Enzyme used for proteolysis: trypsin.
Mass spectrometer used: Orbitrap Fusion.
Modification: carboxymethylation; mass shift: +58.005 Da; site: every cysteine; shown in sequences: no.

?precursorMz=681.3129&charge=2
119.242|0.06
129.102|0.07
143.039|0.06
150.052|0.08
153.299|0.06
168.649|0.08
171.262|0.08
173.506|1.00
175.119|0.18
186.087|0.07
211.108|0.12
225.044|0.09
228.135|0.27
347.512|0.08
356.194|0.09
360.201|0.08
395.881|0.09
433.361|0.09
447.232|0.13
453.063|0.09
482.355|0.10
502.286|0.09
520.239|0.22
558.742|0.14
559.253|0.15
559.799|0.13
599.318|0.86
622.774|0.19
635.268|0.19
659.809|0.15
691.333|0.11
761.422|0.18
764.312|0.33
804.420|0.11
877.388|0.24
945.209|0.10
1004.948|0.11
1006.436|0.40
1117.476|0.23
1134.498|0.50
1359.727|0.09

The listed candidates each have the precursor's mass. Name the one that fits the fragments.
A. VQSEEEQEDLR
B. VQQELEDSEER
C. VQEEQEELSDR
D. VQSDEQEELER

Candidate B. b and y ions matched: 3 for A, 9 for B, 3 for C and 3 for D.

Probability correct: 99%
Ions assigned:
175.119  y1
520.239  y4
635.268  y5
764.312  y6
877.388  y7
1006.436  y8
1134.498  y9
228.135  b2
356.194  b3
1117.476  y9-NH3
558.742  y9-H2O 2+
622.774  y10-H2O 2+
211.108  b2-NH3